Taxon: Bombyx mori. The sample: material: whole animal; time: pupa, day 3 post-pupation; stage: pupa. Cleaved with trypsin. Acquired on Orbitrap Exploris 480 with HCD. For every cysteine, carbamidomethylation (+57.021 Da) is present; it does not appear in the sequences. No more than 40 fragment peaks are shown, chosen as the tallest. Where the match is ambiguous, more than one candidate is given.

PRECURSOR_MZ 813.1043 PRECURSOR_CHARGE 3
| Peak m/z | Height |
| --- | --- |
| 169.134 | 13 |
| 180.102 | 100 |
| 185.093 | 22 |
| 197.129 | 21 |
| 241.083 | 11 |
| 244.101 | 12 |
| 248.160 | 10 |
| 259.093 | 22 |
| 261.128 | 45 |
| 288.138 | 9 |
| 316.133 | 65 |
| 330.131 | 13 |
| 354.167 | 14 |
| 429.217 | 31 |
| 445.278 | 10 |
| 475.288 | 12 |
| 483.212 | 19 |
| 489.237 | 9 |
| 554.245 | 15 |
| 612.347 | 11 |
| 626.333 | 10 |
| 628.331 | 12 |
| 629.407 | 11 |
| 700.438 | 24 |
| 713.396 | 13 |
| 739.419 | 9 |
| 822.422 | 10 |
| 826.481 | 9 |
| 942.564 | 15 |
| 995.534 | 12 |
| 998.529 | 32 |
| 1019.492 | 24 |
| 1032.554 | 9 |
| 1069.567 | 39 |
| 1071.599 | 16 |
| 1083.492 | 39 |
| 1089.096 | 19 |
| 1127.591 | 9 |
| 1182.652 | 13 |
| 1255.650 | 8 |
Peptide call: LM(ox)LDIFHLQQIAGDITHNITK
Probability: 99%
Alternative assignments: nothing close
Calculated mass: 2436.2835 Da; Precursor error: +3.1 ppm; Backbone bonds with an ion: 12 of 20; Neutral mass: 2436.291 Da; Residues whose order the peaks leave open: L1-M2, I5-Q9, G13-D14, N18-I19, T20-K21
Fragment ions:
y2	248.16
y4	475.29
y5	612.35
y6	713.40
y7	826.48
y9	998.53
y10	1069.57
y11	1182.65
y18^2+	1032.55
y19^2+	1089.10
b2	261.13
b4	489.24
b9	1127.59
b10	1255.65
b10^2+	628.33
b2-64	197.13